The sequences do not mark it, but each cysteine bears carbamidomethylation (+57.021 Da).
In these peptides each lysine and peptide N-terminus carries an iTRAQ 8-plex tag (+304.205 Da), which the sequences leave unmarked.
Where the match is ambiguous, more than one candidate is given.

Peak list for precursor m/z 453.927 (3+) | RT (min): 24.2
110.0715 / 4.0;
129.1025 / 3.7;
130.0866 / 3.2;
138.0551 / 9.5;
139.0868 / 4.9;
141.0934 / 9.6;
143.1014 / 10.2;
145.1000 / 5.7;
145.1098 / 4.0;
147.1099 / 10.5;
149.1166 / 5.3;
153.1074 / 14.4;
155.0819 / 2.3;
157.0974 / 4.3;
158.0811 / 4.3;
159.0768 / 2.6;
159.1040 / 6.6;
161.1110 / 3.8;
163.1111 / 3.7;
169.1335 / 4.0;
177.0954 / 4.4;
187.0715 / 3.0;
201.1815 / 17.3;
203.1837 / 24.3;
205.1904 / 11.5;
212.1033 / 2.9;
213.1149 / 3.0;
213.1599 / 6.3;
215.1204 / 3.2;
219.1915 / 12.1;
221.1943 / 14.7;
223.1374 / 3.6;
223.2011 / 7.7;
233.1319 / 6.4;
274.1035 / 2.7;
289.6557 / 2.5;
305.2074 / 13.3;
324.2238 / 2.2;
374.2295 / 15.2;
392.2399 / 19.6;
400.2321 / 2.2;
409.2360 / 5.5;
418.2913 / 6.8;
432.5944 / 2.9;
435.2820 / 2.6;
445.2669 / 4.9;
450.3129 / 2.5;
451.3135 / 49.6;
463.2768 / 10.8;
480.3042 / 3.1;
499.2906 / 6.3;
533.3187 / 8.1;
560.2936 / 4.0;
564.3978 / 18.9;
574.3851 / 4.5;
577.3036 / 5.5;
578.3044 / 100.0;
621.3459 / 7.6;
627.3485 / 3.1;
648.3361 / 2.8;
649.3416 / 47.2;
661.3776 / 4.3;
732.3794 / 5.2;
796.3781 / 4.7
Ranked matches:
1. SADAM(+15.99)LK: confident
Modified residues: oxidation on M5; Matched intensity: 49%; Bonds covered: 6 of 6; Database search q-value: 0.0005; Cleavage: one end was not made by the enzyme; Order not shown by the fragments: none
Fragment annotation: 159.0768 AD-CO internal | 187.0715 AD internal | 305.2074 cleaved tag | 392.2399 b_1 | 432.5944 prec-CH4SO³⁺ | 435.2820 a_2 | 445.2669 b_2-H2O | 451.3135 y_1 | 463.2768 b_2 | 560.2936 b_3-H2O | 564.3978 y_2 | 578.3044 b_3 | 621.3459 a_4 | 649.3416 b_4 | 732.3794 b_5-CH4SO | 796.3781 b_5

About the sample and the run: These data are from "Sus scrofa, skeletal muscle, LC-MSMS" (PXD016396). Sampled organism(s): Sus scrofa domesticus. Sample conditions: run type: fraction series; strain: Duroc x Landrace x Large White crossbred; material: longissimus dorsi skeletal muscle; multiplexed diets: control (1.31% lysine), lysine deficiency (0.83% lysine), lysine rescue, pooled reference; fraction: 10. Enzyme used for proteolysis: trypsin. Peptides were fragmented with HCD and the spectra were recorded on Orbitrap Fusion.